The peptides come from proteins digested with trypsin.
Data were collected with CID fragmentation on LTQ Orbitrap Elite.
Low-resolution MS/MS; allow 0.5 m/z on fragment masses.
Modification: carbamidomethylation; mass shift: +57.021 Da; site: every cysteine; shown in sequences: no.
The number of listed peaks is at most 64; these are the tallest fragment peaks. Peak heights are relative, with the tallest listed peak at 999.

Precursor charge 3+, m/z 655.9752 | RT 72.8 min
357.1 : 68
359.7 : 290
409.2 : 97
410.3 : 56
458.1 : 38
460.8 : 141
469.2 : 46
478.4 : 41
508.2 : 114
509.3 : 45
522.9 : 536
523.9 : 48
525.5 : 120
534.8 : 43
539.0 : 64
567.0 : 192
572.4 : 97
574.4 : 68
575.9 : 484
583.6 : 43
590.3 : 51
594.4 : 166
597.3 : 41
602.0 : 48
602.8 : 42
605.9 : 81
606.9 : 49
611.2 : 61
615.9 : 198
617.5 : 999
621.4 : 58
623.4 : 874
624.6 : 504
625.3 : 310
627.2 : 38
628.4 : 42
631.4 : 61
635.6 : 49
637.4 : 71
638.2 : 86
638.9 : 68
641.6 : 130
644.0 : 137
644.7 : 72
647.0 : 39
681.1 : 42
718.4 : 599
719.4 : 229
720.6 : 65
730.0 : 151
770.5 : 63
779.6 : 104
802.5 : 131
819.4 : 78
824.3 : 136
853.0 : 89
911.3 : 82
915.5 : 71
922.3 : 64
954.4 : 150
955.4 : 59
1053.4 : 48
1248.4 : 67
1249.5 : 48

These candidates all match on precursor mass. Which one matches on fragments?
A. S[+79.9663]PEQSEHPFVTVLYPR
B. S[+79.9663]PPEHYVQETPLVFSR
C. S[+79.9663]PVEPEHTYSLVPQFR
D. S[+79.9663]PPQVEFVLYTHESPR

Option B. The b and y ion matches total 1 for A, 16 for B, 3 for C and 5 for D.

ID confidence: 98%
Identified fragments: 409.2 -> y3, 508.2 -> y4, 621.4 -> y5, 718.4 -> y6, 359.7 -> y6²⁺, 819.4 -> y7, 539.0 -> y9²⁺, 574.4 -> b9²⁺, 1248.4 -> b10, 779.6 -> b13²⁺, 853.0 -> b14²⁺, 802.5 -> y7-NH3, 460.8 -> b8-H3PO4²⁺, 525.5 -> b9-H3PO4²⁺, 575.9 -> b10-H3PO4²⁺, 615.9 -> b10-H2O²⁺, 681.1 -> b12-H3PO4²⁺, 623.4 -> precursor-H3PO4³⁺, 509.3 -> y4 13C, 719.4 -> y6 13C, 1249.5 -> b10 13C